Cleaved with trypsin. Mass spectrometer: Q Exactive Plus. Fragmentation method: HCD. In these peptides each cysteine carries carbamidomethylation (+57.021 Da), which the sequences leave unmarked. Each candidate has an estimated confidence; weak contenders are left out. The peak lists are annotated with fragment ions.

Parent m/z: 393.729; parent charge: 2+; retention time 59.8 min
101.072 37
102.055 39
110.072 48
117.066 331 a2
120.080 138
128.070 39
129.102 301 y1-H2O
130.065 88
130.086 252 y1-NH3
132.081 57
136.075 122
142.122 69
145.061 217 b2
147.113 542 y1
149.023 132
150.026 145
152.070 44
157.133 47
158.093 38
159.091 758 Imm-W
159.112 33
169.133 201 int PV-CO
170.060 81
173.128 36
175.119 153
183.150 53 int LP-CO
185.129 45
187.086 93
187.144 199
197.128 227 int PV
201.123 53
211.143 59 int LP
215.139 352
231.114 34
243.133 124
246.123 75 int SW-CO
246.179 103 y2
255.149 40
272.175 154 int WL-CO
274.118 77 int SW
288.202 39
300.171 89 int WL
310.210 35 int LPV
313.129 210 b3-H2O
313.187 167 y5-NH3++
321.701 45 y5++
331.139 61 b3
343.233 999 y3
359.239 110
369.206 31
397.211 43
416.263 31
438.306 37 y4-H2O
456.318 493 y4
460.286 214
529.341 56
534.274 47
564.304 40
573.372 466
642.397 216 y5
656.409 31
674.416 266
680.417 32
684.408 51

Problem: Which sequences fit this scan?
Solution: GSWLPVK
Assignment confidence: 98%